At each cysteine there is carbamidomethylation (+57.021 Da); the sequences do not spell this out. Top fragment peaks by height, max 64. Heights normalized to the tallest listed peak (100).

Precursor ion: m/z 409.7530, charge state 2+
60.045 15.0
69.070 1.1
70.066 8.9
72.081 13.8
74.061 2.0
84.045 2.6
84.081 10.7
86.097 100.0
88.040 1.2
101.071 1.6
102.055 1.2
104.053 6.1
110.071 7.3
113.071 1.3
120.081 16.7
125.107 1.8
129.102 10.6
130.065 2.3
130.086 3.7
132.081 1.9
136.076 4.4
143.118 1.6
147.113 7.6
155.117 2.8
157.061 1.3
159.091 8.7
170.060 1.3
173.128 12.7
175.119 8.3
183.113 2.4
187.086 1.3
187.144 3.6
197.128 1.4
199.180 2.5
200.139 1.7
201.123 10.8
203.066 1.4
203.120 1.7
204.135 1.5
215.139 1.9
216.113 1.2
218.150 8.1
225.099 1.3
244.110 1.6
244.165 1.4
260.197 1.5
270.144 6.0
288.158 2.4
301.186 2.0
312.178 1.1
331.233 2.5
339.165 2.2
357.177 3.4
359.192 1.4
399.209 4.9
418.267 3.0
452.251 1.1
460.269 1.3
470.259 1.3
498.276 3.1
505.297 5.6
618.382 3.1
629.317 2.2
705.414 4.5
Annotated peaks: immonium S (60.05), immonium K-NH3 (84.08), immonium L/I (86.10), y1-H2O (129.10), y1-NH3 (130.09), y1 (147.11), a2 (173.13), b2-H2O (183.11), y2-H2O (200.14), b2 (201.12), y2 (218.15), int(SLS-H2O) (270.14), int(SLS) (288.16), y3 (331.23), int(SSIA) (359.19), y4 (418.27), b5-H2O (470.26), y5 (505.30), y6 (618.38), y7 (705.41)
Putative peptide: LSLSSIAK (0.99)
Elemental formula: C36H67N9O12 | Theoretical neutral mass: 817.4909 Da | Precursor mass error: +0.6 ppm | Explained intensity: 60% | Bonds covered: 7 of 7 | Order not fixed by the main ion series: none

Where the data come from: The specimen is from Ovis aries. Conditions of this sample: strain: hair sheep. Digestion: trypsin. Acquisition was done on Q Exactive Plus.